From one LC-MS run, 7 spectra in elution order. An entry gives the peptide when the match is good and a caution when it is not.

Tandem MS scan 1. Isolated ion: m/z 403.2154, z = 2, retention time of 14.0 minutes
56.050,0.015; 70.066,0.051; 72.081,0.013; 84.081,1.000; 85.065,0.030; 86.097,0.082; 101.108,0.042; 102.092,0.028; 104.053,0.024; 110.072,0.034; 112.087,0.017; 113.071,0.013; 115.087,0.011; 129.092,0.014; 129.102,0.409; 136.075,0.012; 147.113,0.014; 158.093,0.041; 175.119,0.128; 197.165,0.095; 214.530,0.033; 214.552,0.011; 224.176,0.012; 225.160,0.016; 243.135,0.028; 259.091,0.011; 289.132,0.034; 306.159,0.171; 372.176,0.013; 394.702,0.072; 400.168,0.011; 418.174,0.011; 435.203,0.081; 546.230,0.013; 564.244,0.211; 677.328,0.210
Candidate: no confident match
Observed mass: 804.416 Da

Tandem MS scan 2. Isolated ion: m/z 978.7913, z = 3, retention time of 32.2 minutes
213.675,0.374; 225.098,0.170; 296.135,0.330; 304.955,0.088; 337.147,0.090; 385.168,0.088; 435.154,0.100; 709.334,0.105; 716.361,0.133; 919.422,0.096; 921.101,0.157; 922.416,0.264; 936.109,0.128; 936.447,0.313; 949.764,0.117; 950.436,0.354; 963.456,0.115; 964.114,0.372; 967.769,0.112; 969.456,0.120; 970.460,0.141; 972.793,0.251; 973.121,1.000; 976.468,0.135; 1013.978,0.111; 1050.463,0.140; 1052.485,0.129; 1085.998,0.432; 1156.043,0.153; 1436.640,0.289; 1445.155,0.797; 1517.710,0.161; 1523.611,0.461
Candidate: no reliable match
Observed mass: 2933.352 Da

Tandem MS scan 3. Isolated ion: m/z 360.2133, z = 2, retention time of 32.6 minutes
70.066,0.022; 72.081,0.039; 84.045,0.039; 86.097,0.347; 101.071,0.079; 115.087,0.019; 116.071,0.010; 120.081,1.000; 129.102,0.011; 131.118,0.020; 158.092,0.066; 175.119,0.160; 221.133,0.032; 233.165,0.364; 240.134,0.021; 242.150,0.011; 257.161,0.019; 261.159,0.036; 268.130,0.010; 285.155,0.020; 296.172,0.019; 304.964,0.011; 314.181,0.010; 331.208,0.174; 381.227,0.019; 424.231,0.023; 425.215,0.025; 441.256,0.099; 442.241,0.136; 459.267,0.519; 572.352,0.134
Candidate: FLGGAVR
Reliability: 55%
Lower-ranked matches: none
Observed mass: 718.412 Da
Interpreted peaks: 175.119 [y1+], 459.267 [y5+], 572.352 [y6+], 261.159 [b2+], 158.092 [y1-NH3+], 257.161 [y2-NH3+], 442.241 [y5-NH3+], 233.165 [a2+], 285.155 [GGAV internal], 72.081 [Imm-V], 86.097 [Imm-L/I], 120.081 [Imm-F]

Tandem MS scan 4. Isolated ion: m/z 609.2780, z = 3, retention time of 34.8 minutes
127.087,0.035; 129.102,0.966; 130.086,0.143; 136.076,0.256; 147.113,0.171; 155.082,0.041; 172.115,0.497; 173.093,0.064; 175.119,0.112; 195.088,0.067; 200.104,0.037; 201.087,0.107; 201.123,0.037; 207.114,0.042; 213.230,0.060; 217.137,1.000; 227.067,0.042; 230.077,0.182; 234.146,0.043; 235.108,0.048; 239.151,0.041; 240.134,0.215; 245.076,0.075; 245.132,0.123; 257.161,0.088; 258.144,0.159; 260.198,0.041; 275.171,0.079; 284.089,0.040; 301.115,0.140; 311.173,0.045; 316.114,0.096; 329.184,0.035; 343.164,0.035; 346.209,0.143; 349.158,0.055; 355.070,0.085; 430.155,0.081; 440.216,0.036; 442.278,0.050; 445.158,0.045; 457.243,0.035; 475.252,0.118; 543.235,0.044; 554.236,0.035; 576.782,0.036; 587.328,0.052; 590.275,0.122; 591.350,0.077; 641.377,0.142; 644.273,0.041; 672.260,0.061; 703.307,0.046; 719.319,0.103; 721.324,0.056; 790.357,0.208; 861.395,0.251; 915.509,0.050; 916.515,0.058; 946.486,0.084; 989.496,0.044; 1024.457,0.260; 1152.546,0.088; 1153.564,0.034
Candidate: MINDAEKYAAEDEAQK
Reliability: 99%
Lower-ranked matches: none
Mods: none | Protein match: Uncharacterized protein (DPMN_156142, A0A9D4FP92) | Observed mass: 1824.812 Da
Interpreted peaks: 147.113 [y1+], 275.171 [y2+], 346.209 [y3+], 475.252 [y4+], 590.275 [y5+], 719.319 [y6+], 790.357 [y7+], 861.395 [y8+], 1024.457 [y9+], 1152.546 [y10+], 576.782 [y10++], 245.132 [b2+], 129.102 [y1-H2O+], 130.086 [y1-NH3+], 257.161 [y2-H2O+], 258.144 [y2-NH3+], 329.184 [y3-NH3+], 457.243 [y4-H2O+], 217.137 [a2+], 173.093 [AE-CO internal], 200.104 [AQ internal], 201.087 [AE internal], 207.114 [YA-CO internal], 227.067 [ED-H2O internal], 230.077 [ND internal], 235.108 [YA internal], 245.076 [ED internal], 301.115 [NDA internal], 316.114 [DAE internal], 343.164 [IND internal], 430.155 [NDAE internal], 445.158 [AEDE internal], 136.076 [Imm-Y]

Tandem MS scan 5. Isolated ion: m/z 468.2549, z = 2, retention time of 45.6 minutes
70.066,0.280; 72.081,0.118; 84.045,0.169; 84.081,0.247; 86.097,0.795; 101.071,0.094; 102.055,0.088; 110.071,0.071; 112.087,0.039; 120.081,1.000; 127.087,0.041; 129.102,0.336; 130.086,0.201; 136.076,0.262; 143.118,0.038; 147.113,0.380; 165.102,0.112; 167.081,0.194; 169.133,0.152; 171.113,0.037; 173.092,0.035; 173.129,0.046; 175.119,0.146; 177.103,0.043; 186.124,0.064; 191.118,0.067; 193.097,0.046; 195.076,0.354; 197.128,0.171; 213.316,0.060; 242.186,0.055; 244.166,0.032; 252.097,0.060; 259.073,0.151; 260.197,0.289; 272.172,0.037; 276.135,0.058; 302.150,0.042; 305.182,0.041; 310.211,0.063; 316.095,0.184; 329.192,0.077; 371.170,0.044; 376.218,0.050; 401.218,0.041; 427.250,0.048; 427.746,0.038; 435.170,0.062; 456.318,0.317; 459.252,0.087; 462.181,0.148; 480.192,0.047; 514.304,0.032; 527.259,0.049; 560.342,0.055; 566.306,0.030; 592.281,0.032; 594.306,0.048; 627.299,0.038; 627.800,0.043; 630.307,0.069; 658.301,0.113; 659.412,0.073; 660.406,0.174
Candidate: QM(+15.99)GFPVIK
Reliability: 99%
Lower-ranked matches: none
Mods: oxidation on M2 | Protein match: Aminopeptidase (DPMN_188354, A0A9D4DQQ9) | Observed mass: 934.495 Da
Interpreted peaks: 147.113 [y1+], 260.197 [y2+], 456.318 [y4+], 660.406 [y6+], 480.192 [b4+], 129.102 [y1-H2O+], 130.086 [y1-NH3+], 242.186 [y2-H2O+], 259.073 [b2-NH3+], 316.095 [b3-NH3+], 462.181 [b4-H2O+], 658.301 [b6-H2O+], 101.071 [a1+], 459.252 [precursor-H2O++], 169.133 [PV-CO internal], 197.128 [PV internal], 302.150 [GFP internal], 310.211 [PVI internal], 401.218 [GFPV internal], 70.066 [Imm-P], 72.081 [Imm-V], 84.045 [Imm-Q-NH3], 84.081 [Imm-K-NH3], 86.097 [Imm-L/I], 120.081 [Imm-F]

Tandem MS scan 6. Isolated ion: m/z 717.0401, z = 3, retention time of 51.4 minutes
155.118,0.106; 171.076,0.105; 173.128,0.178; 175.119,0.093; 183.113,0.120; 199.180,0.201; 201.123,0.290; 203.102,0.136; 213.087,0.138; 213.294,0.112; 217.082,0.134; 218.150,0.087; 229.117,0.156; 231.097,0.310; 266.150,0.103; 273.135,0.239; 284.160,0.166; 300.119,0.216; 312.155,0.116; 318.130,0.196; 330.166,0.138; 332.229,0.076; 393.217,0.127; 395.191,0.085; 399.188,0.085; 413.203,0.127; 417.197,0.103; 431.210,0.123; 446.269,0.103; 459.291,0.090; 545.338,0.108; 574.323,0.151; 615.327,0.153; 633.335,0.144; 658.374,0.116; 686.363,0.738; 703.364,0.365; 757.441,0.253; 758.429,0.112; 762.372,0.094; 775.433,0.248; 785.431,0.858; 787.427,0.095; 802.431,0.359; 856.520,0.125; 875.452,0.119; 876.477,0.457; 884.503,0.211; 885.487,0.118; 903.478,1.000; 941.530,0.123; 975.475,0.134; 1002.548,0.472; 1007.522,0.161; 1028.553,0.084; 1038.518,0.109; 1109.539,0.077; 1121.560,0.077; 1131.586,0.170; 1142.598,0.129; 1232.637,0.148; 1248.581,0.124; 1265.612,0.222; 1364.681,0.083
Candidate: DRVPFAVVGSNMTTEVNGKK
Reliability: 99%
Lower-ranked matches: none
Mods: none | Protein match: Septin-7 (DPMN_193082, A0A9D3Y618) | Observed mass: 2148.098 Da
Interpreted peaks: 332.229 [y3+], 446.269 [y4+], 545.338 [y5+], 775.433 [y7+], 876.477 [y8+], 1007.522 [y9+], 1121.560 [y10+], 1265.612 [y12+], 1364.681 [y13+], 615.327 [b5+], 686.363 [b6+], 785.431 [b7+], 393.217 [b7++], 884.503 [b8+], 941.530 [b9+], 1028.553 [b10+], 1142.598 [b11+], 1248.581 [y12-NH3+], 757.441 [a7+], 312.155 [TEV-H2O internal], 330.166 [TEV internal], 431.210 [TTEV internal]

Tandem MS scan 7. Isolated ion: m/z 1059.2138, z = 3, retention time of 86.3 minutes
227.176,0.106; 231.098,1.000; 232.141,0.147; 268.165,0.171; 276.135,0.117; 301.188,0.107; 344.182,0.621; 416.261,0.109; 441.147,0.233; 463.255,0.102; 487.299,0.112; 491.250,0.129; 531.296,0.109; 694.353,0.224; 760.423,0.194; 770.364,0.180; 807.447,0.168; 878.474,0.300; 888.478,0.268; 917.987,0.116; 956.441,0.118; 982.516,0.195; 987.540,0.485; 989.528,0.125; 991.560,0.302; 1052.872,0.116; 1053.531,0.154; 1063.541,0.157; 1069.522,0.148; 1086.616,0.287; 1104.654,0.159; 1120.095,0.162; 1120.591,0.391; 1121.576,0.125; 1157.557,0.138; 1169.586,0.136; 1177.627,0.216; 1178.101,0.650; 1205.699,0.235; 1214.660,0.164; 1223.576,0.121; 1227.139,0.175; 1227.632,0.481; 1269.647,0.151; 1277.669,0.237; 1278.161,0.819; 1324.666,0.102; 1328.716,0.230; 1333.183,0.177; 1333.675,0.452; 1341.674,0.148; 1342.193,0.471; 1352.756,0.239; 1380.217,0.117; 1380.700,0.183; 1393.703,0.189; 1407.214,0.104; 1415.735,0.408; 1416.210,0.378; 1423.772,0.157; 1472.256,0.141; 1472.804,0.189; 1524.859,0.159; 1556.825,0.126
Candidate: unassigned
Observed mass: 3174.620 Da

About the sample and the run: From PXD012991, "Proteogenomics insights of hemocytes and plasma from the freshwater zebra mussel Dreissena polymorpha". Taxonomy: Dreissena polymorpha. Protease used: trypsin. Mass spectrometer: Q Exactive.